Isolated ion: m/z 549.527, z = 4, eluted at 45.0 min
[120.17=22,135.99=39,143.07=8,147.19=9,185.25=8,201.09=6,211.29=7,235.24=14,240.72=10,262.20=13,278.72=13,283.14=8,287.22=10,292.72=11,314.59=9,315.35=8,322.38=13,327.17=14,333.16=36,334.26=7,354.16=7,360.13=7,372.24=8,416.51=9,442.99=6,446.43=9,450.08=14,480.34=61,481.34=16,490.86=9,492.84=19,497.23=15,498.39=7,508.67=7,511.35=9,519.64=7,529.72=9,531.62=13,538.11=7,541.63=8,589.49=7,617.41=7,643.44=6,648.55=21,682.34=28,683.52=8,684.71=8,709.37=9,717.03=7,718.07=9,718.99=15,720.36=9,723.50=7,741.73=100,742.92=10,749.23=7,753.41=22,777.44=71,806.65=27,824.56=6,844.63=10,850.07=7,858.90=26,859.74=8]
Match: SRGPVSPVTREEADAYFASR - 0.99
Elemental formula: C94H147N29O32; Monoisotopic mass: 2194.0767 Da; Explained intensity: 45%; Backbone bonds with an ion: 9 of 19; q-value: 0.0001; From protein: Pyridoxine/pyridoxamine 5'-phosphate oxidase (pdxH, A0AAX3WD49); Observed mass: 2194.079 Da; Order not shown by the fragments: S1-V5, P7-R10, A13-D14, S19-R20
Labelled peaks: 262.20 is y2, 333.16 is y3, 480.34 is y4, 643.44 is y5, 322.38 is y5²⁺, 806.65 is y14²⁺, 538.11 is y14³⁺, 497.23 is b5, 292.72 is b6²⁺, 519.64 is b10²⁺, 648.55 is b12²⁺, 741.73 is b14²⁺, 858.90 is b16²⁺, 283.14 is b3-H2O, 120.17 is imm(F), 135.99 is imm(Y), 481.34 is y4 13C

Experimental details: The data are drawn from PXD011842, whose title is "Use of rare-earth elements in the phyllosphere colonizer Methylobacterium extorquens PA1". Organism: Methylorubrum extorquens PA1. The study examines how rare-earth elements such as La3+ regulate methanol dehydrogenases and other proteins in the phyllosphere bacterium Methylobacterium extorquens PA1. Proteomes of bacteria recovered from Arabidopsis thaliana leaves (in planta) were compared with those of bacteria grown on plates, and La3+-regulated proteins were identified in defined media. Recorded for this sample: strain: PA1; material: bacterial cells. The digesting enzyme was trypsin. Instrument and fragmentation method: Orbitrap Fusion, HCD. Expect fragment mass errors of up to 0.5 m/z.